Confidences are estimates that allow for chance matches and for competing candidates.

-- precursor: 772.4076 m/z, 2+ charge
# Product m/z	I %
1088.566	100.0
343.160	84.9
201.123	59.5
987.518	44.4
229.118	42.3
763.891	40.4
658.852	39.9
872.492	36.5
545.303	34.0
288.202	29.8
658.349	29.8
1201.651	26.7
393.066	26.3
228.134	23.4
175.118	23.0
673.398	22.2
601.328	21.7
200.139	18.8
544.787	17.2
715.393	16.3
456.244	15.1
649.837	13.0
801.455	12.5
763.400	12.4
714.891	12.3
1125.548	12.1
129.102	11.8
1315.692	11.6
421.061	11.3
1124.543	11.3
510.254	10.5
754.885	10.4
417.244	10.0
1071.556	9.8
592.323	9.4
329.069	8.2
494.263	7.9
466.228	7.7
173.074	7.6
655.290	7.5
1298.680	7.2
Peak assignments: 175.12: y1; 288.20: y2; 417.24: y3; 545.30: y4; 673.40: y5; 801.46: y6; 872.49: y7; 987.52: y8; 494.26: y8 2+; 1088.57: y9; 544.79: y9 2+; 1201.65: y10; 601.33: y10 2+; 1315.69: y11; 658.35: y11 2+; 714.89: y12 2+; 229.12: b2; 343.16: b3; 456.24: b4; 592.32: y10-H2O 2+; 649.84: y11-NH3 2+; 655.29: b6-NH3; 201.12: a2; 763.40: p-H2O 2+; 763.89: p-NH3 2+; 200.14: int LN-CO; 228.13: int LN; 658.85: y11 2+ isotope; 715.39: y12 2+ isotope
Candidates, best first:
1. DLNLTDAQKQQ[+0.9840]IR	95%
Mods: deamidation on Q11
Theoretical neutral mass: 1542.8002 Da
Precursor error: +0.3 ppm
Share of listed intensity explained: 86%
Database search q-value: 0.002
From protein: Periplasmic chaperone Spy (spy, Q8XDZ4)
Position in protein: 54-66
Precursor neutral mass: 1542.801 Da

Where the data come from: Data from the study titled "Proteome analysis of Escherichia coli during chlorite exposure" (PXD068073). Origin (species): Escherichia coli. Protease: trypsin. Data were collected on Orbitrap Astral.